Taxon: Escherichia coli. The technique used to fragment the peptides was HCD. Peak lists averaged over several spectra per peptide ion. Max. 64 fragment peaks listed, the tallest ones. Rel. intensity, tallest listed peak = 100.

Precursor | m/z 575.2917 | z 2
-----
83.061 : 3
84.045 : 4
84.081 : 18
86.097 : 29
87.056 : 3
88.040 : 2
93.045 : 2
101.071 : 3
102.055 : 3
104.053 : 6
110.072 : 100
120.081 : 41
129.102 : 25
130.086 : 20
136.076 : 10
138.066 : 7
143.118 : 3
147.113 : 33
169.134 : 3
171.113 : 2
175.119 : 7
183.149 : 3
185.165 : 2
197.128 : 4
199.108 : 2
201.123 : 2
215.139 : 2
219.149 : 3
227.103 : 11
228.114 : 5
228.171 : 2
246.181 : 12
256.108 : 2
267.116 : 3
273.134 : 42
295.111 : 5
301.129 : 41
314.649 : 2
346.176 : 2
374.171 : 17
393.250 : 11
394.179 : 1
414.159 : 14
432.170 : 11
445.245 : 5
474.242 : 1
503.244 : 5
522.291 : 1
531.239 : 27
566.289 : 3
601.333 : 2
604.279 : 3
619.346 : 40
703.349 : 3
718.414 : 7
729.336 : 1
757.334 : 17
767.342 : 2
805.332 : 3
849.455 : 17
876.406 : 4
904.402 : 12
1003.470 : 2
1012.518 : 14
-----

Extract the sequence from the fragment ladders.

Precursor neutral mass is 1148.569 Da (m/z 575.2917, charge state 2+).

y-ion series, C-terminus onward, starting at 19.018 (water plus a proton):
y1 147.113: +128.095 = K
y2 246.181: +99.068 = V
y3 393.250: +147.069 = F
y4 522.291: +129.041 = E
y5 619.346: +97.055 = P
y6 718.414: +99.068 = V
y7 849.455: +131.041 = M
y8 1012.518: +163.063 = Y
Step from the final y ion to the whole peptide (MH+): 137.06 = H

With a proton (1.007) as the starting point, the b ladder from the N-terminus reads:
b2 301.129: +300.122 = a gap (could be H + Y, or N + W, in either order)
b3 432.170: +131.041 = M
b4 531.239: +99.069 = V
b6 757.334: +226.095 = a gap (could be E + P, in either order)
b7 904.402: +147.068 = F
b8 1003.470: +99.068 = V
From the last b ion to the whole peptide (MH+ - H2O): 128.10 = K

It matches HYMVPEFVK, which is 1148.569 Da by calculation.

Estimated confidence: firm
Marked peaks: 147.113 y1, 246.181 y2, 393.250 y3, 522.291 y4, 619.346 y5, 718.414 y6, 849.455 y7, 1012.518 y8, 301.129 b2, 432.170 b3, 531.239 b4, 314.649 b5++, 757.334 b6, 904.402 b7, 1003.470 b8, 129.102 y1-H2O, 130.086 y1-NH3, 228.171 y2-H2O, 601.333 y5-H2O, 414.159 b3-H2O, 273.134 a2, 503.244 a4, 729.336 a6, 876.406 a7, 566.289 precursor-H2O++, 169.134 int. VP-CO, 197.128 int. VP, 199.108 int. PE-CO, 227.103 int. PE, 267.116 int. YM-CO, 295.111 int. YM, 374.171 int. PEF, 394.179 int. YMV, 84.045 immonium E-H2O, 84.081 immonium K-NH3, 102.055 immonium E, 104.053 immonium M, 110.072 immonium H, 120.081 immonium F, 136.076 immonium Y